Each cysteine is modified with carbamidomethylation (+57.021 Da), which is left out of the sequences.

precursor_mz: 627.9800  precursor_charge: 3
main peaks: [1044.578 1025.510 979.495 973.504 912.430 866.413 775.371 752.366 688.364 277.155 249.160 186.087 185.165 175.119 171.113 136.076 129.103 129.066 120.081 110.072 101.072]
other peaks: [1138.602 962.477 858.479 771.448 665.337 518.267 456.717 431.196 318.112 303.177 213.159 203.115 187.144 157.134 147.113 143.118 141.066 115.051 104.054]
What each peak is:
175.119: y1+
303.177: y3+
775.371: y7+
912.430: y8+
456.717: y8++
1025.510: y9+
1138.602: y10+
129.066: b2+
186.087: b3+
101.072: a2+
318.112: internal DAM
431.196: internal DAML
104.054: imm(M)
110.072: imm(H)
Top candidate: AGGQDAMLLLHSQQEGAR
Estimated confidence: fairly confident
Error: +1.0 ppm
From protein: 4Fe-4S dicluster domain protein (L490_1924, A0ABR4REA6)
Position in protein: 372-389
Species: Bordetella bronchiseptica
Precursor neutral mass: 1880.918 Da
Residues the ladder does not order: A1-G2, Q4-L8, S12-E15, G16-A17
Probably mixed in: LYLNSFNQTR, charge 2, m/z 628.32; its peaks: b2+ 277.155, y4+ 518.267, y5+ 665.337, y6+ 752.366, y7+ 866.413, y8+ 979.495

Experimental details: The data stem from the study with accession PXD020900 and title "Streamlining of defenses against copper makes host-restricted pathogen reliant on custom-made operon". This one is from Bordetella bronchiseptica. Conditions of this sample: material: cells; medium: Stainer-Scholte medium. The protease used was trypsin. Run on Q Exactive.